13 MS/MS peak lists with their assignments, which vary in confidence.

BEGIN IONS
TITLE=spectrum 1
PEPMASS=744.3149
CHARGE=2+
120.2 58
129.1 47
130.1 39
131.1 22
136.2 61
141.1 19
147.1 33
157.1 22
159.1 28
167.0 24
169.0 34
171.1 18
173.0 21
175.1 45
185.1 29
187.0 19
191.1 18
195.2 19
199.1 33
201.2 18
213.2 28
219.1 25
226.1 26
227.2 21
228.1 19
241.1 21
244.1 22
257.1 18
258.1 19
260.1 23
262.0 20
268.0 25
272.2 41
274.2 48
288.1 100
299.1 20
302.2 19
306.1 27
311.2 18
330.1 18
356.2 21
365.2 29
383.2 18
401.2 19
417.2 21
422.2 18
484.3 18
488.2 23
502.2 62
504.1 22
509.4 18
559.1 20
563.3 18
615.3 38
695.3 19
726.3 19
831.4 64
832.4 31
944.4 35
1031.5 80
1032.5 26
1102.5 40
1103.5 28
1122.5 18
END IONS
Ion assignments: [(147.1, "y1 +K"), (262.0, "y2 +D"), (365.2, "y3 +C"), (502.2, "y4 +H"), (615.3, "y5 +L"), (831.4, "y7 +SE"), (944.4, "y8 +L"), (1031.5, "y9 +S"), (1102.5, "y10 +A"), (129.1, "y1-H2O"), (244.1, "y2-H2O"), (141.1, "b2-H3PO4"), (288.1, "b3-H3PO4"), (726.3, "b7-H2O or y6-H2O"), (695.3, "prec-H3PO4++"), (120.2, "F immonium"), (832.4, "y7 M+1"), (1032.5, "y9 M+1"), (1103.5, "y10 M+1")]
Putative peptide: GT(ph)FASLSELHCDK (prob. 80%); or GTFAS(ph)LSELHCDK (prob. 20%)
Same sequence; the site is what is uncertain.
Neutral mass: 1486.615 Da

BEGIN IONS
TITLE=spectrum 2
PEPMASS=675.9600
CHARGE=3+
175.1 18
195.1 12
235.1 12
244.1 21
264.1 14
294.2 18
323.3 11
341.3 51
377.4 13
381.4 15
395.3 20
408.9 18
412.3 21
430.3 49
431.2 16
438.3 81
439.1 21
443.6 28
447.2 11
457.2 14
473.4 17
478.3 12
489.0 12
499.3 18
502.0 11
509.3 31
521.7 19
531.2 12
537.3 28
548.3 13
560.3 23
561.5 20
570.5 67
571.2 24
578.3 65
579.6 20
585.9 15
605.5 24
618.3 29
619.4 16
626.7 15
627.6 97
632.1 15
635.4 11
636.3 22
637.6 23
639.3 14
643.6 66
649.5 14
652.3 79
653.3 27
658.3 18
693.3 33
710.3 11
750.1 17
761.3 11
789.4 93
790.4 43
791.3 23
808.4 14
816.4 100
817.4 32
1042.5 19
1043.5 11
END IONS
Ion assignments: [(175.1, "y1 +R"), (430.3, "y4 +PAS"), (791.3, "y7 +GHS(ph)"), (537.3, "b5"), (652.3, "b6 +D"), (789.4, "b7 +H"), (395.3, "b7++"), (618.3, "b11++"), (244.1, "y2-H2O"), (499.3, "y5-H3PO4"), (636.3, "y6-H3PO4"), (693.3, "y7-H3PO4"), (808.4, "y8-H3PO4"), (473.4, "y9-H3PO4++"), (1042.5, "y10-H3PO4"), (750.1, "b14-H3PO4++"), (412.3, "y4-H2O or a4"), (570.5, "y11-H3PO4++ or y10++"), (643.6, "prec-H3PO4+++"), (431.2, "y4 M+1"), (653.3, "b6 M+1"), (790.4, "b7 M+1")]
Putative peptide: DAPRPDHPPHDGHS(ph)PASR (prob. 95%)
Modifications: phosphorylation on S14
Molecular formula: C81H121N30O30P
Neutral mass: 2024.858 Da

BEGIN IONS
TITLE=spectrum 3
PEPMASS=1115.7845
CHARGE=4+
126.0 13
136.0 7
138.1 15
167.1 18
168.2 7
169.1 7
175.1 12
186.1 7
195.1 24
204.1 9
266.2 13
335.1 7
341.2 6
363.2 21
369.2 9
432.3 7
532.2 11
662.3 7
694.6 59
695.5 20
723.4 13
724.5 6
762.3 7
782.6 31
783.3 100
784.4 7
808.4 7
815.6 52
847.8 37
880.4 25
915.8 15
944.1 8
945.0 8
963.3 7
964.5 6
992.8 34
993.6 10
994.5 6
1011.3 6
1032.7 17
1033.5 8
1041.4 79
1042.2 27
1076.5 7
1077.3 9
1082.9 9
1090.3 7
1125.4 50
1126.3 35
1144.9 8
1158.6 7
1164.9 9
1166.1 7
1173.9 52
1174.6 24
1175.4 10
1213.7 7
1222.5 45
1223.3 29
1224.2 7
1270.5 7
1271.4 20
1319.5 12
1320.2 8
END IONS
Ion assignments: none made
Putative peptide: none found
Neutral mass: 4459.109 Da

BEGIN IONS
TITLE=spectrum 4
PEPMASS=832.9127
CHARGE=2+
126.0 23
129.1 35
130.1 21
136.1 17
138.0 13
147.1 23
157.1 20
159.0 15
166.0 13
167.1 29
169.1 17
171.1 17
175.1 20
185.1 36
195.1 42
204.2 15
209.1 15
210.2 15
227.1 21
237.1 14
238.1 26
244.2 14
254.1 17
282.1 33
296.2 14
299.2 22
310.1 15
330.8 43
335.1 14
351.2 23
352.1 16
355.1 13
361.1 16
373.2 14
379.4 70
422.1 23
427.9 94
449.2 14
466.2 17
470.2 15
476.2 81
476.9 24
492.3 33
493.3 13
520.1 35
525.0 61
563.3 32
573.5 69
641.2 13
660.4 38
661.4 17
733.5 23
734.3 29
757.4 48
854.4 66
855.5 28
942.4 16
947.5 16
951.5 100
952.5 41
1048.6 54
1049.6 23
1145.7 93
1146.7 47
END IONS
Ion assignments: [(175.1, "y1 +R"), (466.2, "y4 +PPP"), (563.3, "y5 +P"), (660.4, "y6 +P"), (757.4, "y7 +P"), (854.4, "y8 +P"), (427.9, "y8++"), (951.5, "y9 +P"), (476.2, "y9++"), (1048.6, "y10 +P"), (525.0, "y10++"), (1145.7, "y11 +P"), (573.5, "y11++"), (185.1, "b2 +SP"), (352.1, "b3 +S(ph)"), (449.2, "b4 +P"), (520.1, "b5 +A"), (167.1, "b2-H2O"), (254.1, "b3-H3PO4"), (422.1, "b5-H3PO4"), (157.1, "a2 or y1-H2O"), (351.2, "y3-H2O or b4-H3PO4"), (661.4, "y6 M+1"), (855.5, "y8 M+1"), (952.5, "y9 M+1"), (1049.6, "y10 M+1"), (1146.7, "y11 M+1")]
Putative peptide: SPS(ph)PAPPPPPPPPPPR (prob. 90%); or S(ph)PSPAPPPPPPPPPPR (prob. 10%)
Same sequence; the site is what is uncertain.
Modifications: phosphorylation on S3
Molecular formula: C75H114N19O22P
Neutral mass: 1663.811 Da

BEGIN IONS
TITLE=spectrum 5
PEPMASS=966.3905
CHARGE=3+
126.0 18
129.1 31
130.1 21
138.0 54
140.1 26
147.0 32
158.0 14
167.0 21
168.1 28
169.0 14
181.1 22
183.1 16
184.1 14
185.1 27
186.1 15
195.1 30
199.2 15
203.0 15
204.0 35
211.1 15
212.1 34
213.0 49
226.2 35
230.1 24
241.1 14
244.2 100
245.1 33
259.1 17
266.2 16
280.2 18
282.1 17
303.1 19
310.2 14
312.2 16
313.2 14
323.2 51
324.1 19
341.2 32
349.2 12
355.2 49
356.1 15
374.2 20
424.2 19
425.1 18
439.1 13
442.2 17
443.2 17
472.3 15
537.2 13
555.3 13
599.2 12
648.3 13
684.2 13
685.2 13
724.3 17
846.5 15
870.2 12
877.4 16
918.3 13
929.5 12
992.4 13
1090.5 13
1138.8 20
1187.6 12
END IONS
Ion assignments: none made
Putative peptide: unidentified
Neutral mass: 2896.150 Da

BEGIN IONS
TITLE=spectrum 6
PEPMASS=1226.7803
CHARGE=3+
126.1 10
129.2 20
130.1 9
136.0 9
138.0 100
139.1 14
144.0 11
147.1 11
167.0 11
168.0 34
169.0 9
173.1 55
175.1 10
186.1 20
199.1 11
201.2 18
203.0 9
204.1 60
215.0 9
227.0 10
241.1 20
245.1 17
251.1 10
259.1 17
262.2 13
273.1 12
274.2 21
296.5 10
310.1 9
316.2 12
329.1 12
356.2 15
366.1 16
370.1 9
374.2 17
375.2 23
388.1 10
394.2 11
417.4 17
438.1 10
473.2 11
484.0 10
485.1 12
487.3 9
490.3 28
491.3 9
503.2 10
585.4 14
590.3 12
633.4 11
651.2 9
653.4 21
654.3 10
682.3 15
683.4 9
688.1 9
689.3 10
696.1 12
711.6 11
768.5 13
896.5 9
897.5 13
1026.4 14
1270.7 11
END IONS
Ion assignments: none made
Putative peptide: no confident match
Neutral mass: 3677.319 Da

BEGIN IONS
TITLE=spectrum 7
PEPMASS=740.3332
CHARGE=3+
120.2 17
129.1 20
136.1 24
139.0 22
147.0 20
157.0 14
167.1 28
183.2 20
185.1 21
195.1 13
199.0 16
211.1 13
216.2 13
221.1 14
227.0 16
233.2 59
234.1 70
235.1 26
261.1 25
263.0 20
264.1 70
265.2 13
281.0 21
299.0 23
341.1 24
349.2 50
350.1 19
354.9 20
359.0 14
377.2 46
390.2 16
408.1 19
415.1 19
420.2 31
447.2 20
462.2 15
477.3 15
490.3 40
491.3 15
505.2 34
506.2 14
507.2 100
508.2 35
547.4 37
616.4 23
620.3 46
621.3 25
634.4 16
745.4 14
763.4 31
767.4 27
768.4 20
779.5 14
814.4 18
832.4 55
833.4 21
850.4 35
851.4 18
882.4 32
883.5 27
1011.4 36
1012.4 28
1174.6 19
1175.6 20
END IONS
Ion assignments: [(147.0, "y1 +K"), (234.1, "y2 +S"), (349.2, "y3 +D"), (420.2, "y4 +A"), (507.2, "y5 +S"), (620.3, "y6 +L"), (767.4, "y7 +F"), (882.4, "y8 +D"), (1011.4, "y9 +E"), (1174.6, "y10 +Y"), (185.1, "b2 +SP"), (129.1, "y1-H2O"), (167.1, "b2-H2O"), (264.1, "b3-H2O"), (377.2, "b4-H2O"), (490.3, "b5-H2O"), (547.4, "b6-H2O"), (634.4, "b7-H2O"), (763.4, "b8-H2O"), (850.4, "b9-H3PO4"), (157.0, "a2"), (120.2, "F immonium"), (136.1, "Y immonium"), (491.3, "b5-H2O M+1"), (1012.4, "y9 M+1")]
Putative peptide: SPPLLGSES(ph)PYEDFLSADSK (prob. 55%); or S(ph)PPLLGSESPYEDFLSADSK (prob. 25%); or SPPLLGS(ph)ESPYEDFLSADSK (prob. 20%)
Same sequence; the site is what is uncertain.
Neutral mass: 2217.978 Da

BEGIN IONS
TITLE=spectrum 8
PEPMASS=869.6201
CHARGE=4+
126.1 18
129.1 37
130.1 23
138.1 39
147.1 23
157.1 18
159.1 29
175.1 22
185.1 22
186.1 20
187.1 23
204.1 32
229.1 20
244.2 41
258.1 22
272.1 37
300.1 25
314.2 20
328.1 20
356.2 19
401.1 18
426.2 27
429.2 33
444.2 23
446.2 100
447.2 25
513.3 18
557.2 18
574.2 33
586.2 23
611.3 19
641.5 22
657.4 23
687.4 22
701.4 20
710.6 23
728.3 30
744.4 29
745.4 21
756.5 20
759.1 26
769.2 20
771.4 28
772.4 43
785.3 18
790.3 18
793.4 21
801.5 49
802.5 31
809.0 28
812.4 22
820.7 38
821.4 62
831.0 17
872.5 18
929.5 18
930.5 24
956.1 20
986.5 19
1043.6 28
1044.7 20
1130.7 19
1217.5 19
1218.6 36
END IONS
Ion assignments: none made
Putative peptide: no confident match
Neutral mass: 3474.451 Da

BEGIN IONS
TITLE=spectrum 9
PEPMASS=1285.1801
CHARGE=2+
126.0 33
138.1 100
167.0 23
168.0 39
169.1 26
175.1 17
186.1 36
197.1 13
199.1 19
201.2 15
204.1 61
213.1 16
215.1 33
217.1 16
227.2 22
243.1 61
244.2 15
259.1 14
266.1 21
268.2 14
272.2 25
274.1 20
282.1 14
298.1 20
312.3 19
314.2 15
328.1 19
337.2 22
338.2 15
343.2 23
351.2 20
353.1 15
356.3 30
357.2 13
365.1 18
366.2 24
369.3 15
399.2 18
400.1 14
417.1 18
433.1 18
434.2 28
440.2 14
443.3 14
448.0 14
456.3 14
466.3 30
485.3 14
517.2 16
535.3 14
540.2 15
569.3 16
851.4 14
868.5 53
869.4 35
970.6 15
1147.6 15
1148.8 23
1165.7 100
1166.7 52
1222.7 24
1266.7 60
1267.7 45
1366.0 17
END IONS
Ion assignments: [(175.1, "y1 +R"), (272.2, "y2 +P"), (343.2, "y3 +A"), (456.3, "y4 +I"), (569.3, "y5 +L"), (868.5, "y8 +PTT"), (1165.7, "y11 +PVT"), (1266.7, "y12 +T"), (243.1, "b2 +EL"), (356.3, "b3 +I"), (1147.6, "y11-H2O"), (851.4, "b8-H2O"), (215.1, "a2"), (1166.7, "y11 M+1"), (1267.7, "y12 M+1")]
Putative peptide: ELILSSEPS(ph)PAVTPVTPTTLIAPR (prob. 75%); or ELILSS(ph)EPSPAVTPVTPTTLIAPR (prob. 10%); or ELILS(ph)SEPSPAVTPVTPTTLIAPR (prob. 10%)
Same sequence; the site is what is uncertain.
Neutral mass: 2568.346 Da

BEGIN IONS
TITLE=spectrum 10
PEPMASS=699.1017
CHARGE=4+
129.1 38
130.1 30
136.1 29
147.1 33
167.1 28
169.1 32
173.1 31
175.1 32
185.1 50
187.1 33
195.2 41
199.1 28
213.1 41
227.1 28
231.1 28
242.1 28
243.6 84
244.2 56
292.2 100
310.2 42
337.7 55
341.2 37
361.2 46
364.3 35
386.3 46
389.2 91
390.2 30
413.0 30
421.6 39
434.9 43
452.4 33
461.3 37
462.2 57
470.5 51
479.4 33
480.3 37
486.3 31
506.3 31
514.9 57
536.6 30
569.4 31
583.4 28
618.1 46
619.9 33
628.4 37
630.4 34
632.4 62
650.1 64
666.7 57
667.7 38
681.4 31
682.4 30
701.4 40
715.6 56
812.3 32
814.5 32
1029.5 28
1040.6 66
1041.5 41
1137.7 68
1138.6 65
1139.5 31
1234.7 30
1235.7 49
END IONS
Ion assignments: none made
Putative peptide: no peptide assigned
Neutral mass: 2792.378 Da

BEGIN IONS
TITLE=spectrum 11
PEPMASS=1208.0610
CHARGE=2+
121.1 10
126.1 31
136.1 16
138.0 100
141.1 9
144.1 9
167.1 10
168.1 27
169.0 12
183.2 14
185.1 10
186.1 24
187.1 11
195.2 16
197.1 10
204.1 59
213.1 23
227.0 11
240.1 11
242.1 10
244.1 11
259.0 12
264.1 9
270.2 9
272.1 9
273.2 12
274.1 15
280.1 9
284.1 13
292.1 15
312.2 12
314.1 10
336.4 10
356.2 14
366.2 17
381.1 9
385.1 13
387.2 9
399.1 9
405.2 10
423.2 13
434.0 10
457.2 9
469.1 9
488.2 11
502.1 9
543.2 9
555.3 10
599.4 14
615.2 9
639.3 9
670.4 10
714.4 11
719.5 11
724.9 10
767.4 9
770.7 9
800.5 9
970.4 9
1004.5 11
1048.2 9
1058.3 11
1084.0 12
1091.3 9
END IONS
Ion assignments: none made
Putative peptide: no peptide assigned
Neutral mass: 2414.107 Da

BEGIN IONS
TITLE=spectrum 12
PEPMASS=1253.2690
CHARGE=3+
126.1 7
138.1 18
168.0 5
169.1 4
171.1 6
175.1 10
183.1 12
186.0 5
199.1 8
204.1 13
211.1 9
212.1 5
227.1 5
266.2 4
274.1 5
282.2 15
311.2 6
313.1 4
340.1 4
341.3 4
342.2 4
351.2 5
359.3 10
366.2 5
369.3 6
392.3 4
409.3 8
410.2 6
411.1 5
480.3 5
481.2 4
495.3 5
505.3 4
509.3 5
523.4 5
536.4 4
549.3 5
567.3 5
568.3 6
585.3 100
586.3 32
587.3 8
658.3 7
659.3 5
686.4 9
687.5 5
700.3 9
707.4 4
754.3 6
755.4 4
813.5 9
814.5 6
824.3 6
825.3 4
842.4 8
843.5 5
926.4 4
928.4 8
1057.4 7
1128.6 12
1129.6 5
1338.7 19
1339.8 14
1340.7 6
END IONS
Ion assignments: none made
Putative peptide: unknown
Neutral mass: 3756.785 Da

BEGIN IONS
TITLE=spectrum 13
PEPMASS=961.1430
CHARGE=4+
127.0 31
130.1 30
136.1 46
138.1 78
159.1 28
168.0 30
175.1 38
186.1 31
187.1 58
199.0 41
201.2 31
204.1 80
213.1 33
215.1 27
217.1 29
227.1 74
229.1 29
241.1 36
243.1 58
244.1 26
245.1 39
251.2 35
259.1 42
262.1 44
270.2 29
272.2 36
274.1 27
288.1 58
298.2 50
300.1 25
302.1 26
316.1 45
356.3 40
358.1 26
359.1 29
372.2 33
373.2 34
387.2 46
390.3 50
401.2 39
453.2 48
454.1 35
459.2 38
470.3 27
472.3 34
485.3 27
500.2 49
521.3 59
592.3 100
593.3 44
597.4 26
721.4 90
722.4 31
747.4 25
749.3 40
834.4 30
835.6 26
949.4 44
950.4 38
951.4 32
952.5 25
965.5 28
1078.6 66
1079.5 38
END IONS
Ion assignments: none made
Putative peptide: not identified
Neutral mass: 3840.543 Da

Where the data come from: Organism: Mus musculus. The peptides were measured on Orbitrap Fusion Lumos. Fragment tolerance: 0.5 m/z.